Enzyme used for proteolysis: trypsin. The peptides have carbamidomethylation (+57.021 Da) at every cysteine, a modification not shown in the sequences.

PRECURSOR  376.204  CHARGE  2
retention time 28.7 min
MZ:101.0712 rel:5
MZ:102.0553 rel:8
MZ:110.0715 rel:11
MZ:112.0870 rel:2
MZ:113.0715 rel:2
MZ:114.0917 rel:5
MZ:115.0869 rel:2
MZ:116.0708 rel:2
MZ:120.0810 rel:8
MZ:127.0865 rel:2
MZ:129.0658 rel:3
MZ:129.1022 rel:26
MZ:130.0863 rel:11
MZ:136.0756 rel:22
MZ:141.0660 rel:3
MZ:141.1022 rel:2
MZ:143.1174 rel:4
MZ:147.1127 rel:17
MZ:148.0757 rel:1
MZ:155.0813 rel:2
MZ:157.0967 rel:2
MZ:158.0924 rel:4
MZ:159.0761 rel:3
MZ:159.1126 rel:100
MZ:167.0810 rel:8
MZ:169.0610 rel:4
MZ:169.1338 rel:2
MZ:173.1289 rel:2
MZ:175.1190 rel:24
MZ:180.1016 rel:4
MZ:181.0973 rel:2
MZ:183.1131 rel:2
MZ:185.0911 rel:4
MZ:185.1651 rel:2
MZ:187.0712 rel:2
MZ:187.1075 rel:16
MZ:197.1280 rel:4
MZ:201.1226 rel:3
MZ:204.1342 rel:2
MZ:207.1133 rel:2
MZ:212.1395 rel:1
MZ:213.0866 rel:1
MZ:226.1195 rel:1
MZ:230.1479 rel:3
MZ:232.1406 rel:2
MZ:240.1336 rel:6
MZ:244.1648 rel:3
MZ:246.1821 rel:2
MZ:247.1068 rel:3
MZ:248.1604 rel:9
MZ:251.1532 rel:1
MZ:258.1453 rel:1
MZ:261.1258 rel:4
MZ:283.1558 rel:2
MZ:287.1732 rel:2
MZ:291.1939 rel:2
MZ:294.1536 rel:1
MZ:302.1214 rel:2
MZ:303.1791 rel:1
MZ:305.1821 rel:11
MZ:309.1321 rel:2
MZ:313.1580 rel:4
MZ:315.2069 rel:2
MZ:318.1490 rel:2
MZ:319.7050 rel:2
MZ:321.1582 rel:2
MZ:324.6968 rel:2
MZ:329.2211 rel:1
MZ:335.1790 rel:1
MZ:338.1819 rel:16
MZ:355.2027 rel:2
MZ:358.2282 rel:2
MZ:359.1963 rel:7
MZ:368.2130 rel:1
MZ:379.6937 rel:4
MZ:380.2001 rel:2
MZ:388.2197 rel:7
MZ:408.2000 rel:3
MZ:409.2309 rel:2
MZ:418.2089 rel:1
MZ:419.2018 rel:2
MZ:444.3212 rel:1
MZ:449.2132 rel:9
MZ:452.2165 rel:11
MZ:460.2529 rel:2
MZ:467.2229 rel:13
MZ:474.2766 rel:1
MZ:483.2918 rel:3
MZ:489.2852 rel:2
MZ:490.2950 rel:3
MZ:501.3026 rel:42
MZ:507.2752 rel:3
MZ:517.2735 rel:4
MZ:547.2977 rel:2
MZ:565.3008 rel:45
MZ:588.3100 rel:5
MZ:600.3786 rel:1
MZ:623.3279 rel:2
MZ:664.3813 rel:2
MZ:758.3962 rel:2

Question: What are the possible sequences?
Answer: SVLM(ox)GTK
Posterior probability: 0.99
Could also be: -

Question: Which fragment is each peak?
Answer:
- y1-H2O, 129.10
- y1-NH3, 130.09
- y1, 147.11
- a2, 159.11
- b2, 187.11
- y2-H2O, 230.15
- y2, 248.16
- y5-CH4SO^2, 251.15
- y5^2, 283.16
- y3-H2O, 287.17
- y3, 305.18
- int LM(ox)G, 318.15
- y4-CH4SO, 388.22
- y4, 452.22
- y5-CH4SO, 501.30
- y5, 565.30

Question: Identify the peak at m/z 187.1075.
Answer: Assignment for m/z 187.1075: b2, i.e. the first 2 residues (SV), charge 1+.